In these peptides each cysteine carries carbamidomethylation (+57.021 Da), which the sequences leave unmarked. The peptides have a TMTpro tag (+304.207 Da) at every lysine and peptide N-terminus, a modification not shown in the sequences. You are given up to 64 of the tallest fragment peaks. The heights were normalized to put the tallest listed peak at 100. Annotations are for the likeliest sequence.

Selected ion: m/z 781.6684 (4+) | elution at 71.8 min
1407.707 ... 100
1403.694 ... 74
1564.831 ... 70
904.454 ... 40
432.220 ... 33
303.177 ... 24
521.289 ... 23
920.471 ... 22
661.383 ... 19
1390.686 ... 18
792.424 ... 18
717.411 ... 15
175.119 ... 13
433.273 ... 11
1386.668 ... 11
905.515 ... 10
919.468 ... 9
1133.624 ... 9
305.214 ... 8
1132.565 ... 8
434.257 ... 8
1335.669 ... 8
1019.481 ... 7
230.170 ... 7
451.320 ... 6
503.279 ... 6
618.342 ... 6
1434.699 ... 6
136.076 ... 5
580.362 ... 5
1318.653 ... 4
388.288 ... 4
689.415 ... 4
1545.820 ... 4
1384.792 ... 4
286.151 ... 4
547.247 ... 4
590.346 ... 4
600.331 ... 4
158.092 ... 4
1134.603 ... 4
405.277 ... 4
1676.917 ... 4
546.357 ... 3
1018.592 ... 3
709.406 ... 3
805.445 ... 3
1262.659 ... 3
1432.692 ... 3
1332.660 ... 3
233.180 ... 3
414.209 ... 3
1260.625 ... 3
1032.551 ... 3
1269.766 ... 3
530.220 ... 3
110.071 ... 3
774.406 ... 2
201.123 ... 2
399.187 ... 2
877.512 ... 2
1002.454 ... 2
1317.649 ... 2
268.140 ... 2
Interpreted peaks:
| m/z | ion |
|---|---|
| 136.076 | imm Y |
| 305.214 | cleaved tag |
| 434.257 | b_1 |
| 451.320 | y_1 |
| 503.279 | b_2-H2O |
| 521.289 | b_2 |
| 580.362 | y_2 |
| 590.346 | a_3 |
| 600.331 | b_3-H2O |
| 618.342 | b_3 |
| 689.415 | a_4 |
| 709.406 | y_3 |
| 717.411 | b_4 |
| 919.468 | b_6 |
| 1032.551 | b_7 |
| 1269.766 | y_5 |
| 1317.649 | b_10-H2O |
| 1335.669 | b_10 |
| 1384.792 | y_6 |
Possible identities: {"ESPVSDLTSDLYQDKQEEK": "high, 99%"}
PTMs: only the fixed ones
Chemical formula: C117[13C]21H222N26[15N]6O48
Calculated mass: 3122.6441 Da
Precursor error: +0.1 ppm
Share of listed intensity explained: 18%
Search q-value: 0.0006
Protein match: Microtubule-associated protein 1B (Map1b, P15205)
Protein positions: 1435-1453
Taxon: Rattus norvegicus

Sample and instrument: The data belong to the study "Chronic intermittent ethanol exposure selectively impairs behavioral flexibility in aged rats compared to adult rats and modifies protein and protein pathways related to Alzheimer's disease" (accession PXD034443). The sample was taken from Rattus norvegicus. Sample conditions: material: hippocampus; time: young adult (8 weeks old at start); tmt mix: ethanol gavage and water gavage rats; fraction: 18. Cleavage enzyme: trypsin. The spectra were recorded on Q Exactive HF.